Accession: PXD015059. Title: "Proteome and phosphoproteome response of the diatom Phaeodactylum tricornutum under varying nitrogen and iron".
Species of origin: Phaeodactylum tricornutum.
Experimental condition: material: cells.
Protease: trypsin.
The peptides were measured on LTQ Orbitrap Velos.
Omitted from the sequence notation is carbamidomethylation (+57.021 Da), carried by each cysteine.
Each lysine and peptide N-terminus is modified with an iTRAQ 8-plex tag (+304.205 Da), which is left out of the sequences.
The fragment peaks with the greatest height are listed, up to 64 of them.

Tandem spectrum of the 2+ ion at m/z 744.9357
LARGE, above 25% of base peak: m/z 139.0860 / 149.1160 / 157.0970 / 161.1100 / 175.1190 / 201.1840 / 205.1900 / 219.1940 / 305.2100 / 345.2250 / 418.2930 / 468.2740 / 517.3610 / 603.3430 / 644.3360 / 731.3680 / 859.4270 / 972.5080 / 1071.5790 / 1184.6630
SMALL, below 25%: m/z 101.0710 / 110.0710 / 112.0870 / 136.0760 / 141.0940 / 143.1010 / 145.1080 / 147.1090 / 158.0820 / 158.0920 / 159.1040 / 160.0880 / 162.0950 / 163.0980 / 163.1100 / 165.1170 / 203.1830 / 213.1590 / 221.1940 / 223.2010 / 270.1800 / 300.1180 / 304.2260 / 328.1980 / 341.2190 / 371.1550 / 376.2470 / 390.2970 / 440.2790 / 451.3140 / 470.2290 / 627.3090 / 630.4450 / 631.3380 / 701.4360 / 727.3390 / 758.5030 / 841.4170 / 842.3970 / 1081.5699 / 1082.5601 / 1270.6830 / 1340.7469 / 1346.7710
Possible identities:
1) IVIQSPSDAVR	99%
Mods: only the fixed ones; Precursor mass error: -3.1 ppm; Matched intensity: 46%; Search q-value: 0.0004; Protein match: Uncharacterized protein (PTTT1_LOCUS46591, A0A8J9X959); Taxon: Phaeodactylum tricornutum; Neutral mass: 1487.857 Da; Order not shown by the fragments: P6-D8, A9-V10
Assignments: 418.2930 -> b1, 175.1190 -> y1, 345.2250 -> y3, 1071.5790 -> y10, 972.5080 -> y9, 305.2100 -> cleaved tag, 517.3610 -> b2, 644.3360 -> y6, 731.3680 -> y7, 859.4270 -> y8, 390.2970 -> a1, 371.1550 -> internal PSDA, 627.3090 -> y6-NH3, 158.0920 -> y1-NH3, 842.3970 -> y8-NH3, 300.1180 -> internal PSD, 630.4450 -> b3, 328.1980 -> y3-NH3, 101.0710 -> immonium Q, 758.5030 -> b4, 841.4170 -> y8-H2O, 341.2190 -> internal VIQ, 112.0870 -> immonium R-NH3